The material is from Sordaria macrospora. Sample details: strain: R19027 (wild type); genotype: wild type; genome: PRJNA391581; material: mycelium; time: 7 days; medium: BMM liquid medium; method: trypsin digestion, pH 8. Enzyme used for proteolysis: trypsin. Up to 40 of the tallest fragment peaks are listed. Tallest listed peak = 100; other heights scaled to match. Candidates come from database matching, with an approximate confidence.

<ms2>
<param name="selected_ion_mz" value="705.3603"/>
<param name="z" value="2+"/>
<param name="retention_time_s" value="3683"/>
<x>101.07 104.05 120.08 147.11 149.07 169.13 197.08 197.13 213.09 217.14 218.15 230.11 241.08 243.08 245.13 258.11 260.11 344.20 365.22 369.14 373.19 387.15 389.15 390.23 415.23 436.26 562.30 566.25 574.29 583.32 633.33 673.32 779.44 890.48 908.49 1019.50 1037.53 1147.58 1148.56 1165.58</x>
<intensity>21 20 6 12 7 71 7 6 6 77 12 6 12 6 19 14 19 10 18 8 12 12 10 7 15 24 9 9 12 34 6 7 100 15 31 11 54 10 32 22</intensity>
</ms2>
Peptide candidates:
1. IMQEEPVFAFAK, very high
Modifications: none
Molecular formula: C66H100N14O18S
Theoretical neutral mass: 1408.7061 Da
Share of listed intensity explained: 88%
Backbone bonds with an ion: 9 of 11
Source protein: Glutaminase A (SMACR_02525, A0A8S8ZQD4)
Protein's organism: Sordaria macrospora
Neutral mass: 1408.706 Da
Labelled peaks:
- 779.44: y7+
- 217.14: a2+
- 169.13: internal PV-CO
- 1037.53: y9+
- 583.32: y5+
- 1148.56: y10-NH3+
- 908.49: y8+
- 436.26: y4+
- 1165.58: y10+
- 104.05: immonium M
- 245.13: b2+
- 260.11: internal MQ
- 365.22: y3+
- 890.48: y8-H2O+
- 415.23: internal PVFA
- 258.11: internal QE
- 147.11: y1+
- 387.15: internal QEE
- 373.19: b3+
- 218.15: y2+
- 574.29: y10-H2O++
- 389.15: internal MQE
- 1147.58: y10-H2O+
- 344.20: internal PVF
- 562.30: internal PVFAF
- 369.14: internal QEE-H2O
- 390.23: y7++
- 120.08: immonium F
- 230.11: internal QE-CO
- 197.13: internal PV